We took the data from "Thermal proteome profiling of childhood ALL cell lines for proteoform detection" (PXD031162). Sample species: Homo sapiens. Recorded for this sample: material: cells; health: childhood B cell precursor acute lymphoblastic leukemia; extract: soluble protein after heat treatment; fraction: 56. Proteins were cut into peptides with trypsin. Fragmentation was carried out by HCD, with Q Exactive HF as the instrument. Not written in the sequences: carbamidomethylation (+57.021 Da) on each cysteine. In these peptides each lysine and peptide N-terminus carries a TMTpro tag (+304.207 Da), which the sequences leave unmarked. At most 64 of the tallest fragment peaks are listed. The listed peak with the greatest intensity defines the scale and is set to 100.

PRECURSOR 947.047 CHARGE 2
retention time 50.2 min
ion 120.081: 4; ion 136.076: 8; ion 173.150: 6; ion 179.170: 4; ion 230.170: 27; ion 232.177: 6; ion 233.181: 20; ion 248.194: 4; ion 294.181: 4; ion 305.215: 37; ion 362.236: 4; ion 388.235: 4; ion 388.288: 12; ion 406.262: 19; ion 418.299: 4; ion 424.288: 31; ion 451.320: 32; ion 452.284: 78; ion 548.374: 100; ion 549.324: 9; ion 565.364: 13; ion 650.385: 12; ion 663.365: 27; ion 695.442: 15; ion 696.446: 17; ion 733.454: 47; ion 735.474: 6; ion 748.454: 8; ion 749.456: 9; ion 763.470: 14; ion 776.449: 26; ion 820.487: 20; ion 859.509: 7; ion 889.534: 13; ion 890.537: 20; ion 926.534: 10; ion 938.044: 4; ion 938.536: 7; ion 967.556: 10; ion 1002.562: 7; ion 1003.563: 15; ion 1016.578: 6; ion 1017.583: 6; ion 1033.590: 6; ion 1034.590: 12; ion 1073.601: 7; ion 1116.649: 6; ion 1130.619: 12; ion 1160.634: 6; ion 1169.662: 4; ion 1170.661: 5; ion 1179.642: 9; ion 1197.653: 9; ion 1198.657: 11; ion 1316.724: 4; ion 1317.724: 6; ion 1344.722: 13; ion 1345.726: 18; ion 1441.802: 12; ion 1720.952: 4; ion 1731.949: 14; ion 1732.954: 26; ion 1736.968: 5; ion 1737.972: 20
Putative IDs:
* FPTIYFSPANK (99%)
Modified residues: only the fixed ones; Formula: C79[13C]14H139N15[15N]4O22; Theoretical neutral mass: 1892.0693 Da; Intensity explained: 39%; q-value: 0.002; Precursor neutral mass: 1892.079 Da; Peptide ends: one end was not made by the enzyme
Assigned peaks: 120.081 = imm(F), 136.076 = imm(Y), 305.215 = intact tag, 424.288 = a1, 451.320 = y1, 452.284 = b1, 565.364 = y2, 650.385 = b3, 733.454 = y4, 735.474 = a4, 763.470 = b4, 820.487 = y5, 926.534 = b5, 938.044 = prec-H2O++, 938.536 = prec-NH3++, 967.556 = y6, 1073.601 = b6, 1130.619 = y7, 1160.634 = b7, 1441.802 = y10